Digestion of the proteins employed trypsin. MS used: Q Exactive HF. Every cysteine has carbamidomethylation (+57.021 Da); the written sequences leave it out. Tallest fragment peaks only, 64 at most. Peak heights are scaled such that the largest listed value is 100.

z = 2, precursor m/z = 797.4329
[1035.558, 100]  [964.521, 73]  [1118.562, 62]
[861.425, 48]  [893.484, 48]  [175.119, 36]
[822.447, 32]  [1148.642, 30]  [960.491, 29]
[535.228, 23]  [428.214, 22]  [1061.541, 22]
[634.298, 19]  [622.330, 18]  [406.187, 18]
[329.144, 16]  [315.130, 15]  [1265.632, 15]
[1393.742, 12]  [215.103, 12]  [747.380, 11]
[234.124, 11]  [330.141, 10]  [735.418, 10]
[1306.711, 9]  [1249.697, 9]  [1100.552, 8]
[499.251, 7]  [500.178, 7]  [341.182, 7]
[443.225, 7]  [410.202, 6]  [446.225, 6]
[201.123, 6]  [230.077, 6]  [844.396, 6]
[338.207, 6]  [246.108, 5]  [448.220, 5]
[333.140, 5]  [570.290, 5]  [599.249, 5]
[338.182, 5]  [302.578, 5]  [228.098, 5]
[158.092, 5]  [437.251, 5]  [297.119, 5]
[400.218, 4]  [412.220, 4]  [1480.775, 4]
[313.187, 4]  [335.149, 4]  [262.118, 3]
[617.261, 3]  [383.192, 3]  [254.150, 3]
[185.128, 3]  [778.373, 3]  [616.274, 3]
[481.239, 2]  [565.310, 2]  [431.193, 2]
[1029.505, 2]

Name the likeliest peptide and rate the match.
ISSGTIAAASLGQVYR - very strong, 99%

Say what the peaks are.
mz,ion
1035.558,y10
964.521,y9
893.484,y8
175.119,y1
822.447,y7
1148.642,y11
428.214,b5-18
622.330,y5
1393.742,y14
735.418,y6
1306.711,y13
1249.697,y12
446.225,b5
201.123,b2
246.108,internal SGT
448.220,internal GQVY
333.140,internal SSGT
338.182,y2
228.098,internal SGT-18
158.092,y1-17
437.251,y3
1480.775,y15
185.128,internal IA
565.310,y4

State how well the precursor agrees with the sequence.
We calculate m/z 797.4334, so the error is -0.6 ppm.